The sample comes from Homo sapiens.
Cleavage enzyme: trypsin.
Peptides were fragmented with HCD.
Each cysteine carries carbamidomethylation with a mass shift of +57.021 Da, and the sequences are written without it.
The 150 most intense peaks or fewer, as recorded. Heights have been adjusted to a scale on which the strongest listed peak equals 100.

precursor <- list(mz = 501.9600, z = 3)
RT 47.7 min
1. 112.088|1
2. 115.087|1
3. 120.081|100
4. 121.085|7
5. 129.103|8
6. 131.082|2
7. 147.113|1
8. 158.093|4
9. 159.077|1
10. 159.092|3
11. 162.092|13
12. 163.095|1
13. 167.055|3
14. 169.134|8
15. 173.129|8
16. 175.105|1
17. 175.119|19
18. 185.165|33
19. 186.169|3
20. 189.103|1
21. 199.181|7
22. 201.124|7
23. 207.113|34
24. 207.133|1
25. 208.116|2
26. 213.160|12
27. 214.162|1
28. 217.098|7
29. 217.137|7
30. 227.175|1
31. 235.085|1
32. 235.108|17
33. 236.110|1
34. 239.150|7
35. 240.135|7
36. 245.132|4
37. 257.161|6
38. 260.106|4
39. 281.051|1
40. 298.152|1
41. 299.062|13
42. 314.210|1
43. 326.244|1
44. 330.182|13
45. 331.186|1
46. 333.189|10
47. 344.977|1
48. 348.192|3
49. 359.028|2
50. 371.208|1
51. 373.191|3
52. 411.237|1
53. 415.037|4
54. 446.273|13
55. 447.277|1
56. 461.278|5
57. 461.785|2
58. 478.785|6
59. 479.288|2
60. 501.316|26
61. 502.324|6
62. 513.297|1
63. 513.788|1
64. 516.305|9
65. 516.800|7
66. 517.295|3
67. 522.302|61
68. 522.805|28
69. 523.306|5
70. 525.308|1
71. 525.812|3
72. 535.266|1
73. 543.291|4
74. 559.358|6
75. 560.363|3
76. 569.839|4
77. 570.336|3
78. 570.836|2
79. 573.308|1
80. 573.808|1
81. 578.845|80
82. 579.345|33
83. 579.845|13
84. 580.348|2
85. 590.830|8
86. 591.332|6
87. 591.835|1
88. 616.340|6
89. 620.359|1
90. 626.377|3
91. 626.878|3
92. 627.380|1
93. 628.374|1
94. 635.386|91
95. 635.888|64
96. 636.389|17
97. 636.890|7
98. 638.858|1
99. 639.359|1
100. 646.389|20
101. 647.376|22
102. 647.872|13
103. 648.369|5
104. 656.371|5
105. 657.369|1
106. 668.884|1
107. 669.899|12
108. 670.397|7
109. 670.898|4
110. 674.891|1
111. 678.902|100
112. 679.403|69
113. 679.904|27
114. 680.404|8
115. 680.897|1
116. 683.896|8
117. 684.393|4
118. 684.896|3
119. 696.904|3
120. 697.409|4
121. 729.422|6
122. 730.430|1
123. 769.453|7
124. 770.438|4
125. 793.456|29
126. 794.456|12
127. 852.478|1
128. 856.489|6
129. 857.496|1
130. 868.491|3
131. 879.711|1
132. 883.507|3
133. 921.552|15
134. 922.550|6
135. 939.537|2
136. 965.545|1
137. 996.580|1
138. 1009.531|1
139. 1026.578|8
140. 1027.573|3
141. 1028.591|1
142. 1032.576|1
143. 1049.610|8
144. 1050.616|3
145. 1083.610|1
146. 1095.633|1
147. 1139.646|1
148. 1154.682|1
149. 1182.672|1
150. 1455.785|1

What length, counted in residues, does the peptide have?
A total of 13 residues.

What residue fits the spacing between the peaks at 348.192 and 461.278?
A residue mass of 113.084, that of leucine or isoleucine (L/I), matches the observed gap of 113.086.

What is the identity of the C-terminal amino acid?
It is arginine (R).

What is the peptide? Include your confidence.
FSLLSARLDLNVR
Conf.: firm, 99%
Close rivals: none found

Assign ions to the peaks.
imm(R-NH3) = 112.088, imm(F) = 120.081, imm(F) isotope = 121.085, int(SA-CO) = 131.082, y1-NH3+ = 158.093, int(SA) = 159.077, int(SL-CO) = 173.129, y1+ = 175.119, int(LL-CO) = 199.181, int(SL) = 201.124, a2+ = 207.113, a2+ isotope = 208.116, b2-H2O+ = 217.098, int(LL) = 227.175, b2+ = 235.108, b2+ isotope = 236.110, y2-NH3+ = 257.161, int(SLL) = 314.210, b3-H2O+ = 330.182, b3-H2O+ isotope = 331.186, b3+ = 348.192, y3-NH3+ = 371.208, b4+ = 461.278, y8++ = 478.785, y8++ isotope = 479.288, y9-H2O++ = 513.297, y9-NH3++ = 513.788, y9++ = 522.302, y9++ isotope = 522.805, y9++ 2nd isotope = 523.306, y10-H2O++ = 569.839, y10-H2O++ isotope = 570.336, y10-H2O++ 2nd isotope = 570.836, y10++ = 578.845, y10++ isotope = 579.345, y10++ 2nd isotope = 579.845, y10++ 3rd isotope = 580.348, y5+ = 616.340, y11-H2O++ = 626.377, y11-NH3++ = 626.878, y11-NH3++ isotope = 627.380, y11++ = 635.386, y11++ isotope = 635.888, y11++ 2nd isotope = 636.389, y11++ 3rd isotope = 636.890, b12-H2O++ = 656.371, y12-H2O++ = 669.899, y12-H2O++ isotope = 670.397, y12-H2O++ 2nd isotope = 670.898, y12++ = 678.902, y12++ isotope = 679.403, y12++ 2nd isotope = 679.904, y12++ 3rd isotope = 680.404, y6+ = 729.422, y6+ isotope = 730.430, y8-NH3+ = 939.537, y9-NH3+ = 1026.578, y10-NH3+ = 1139.646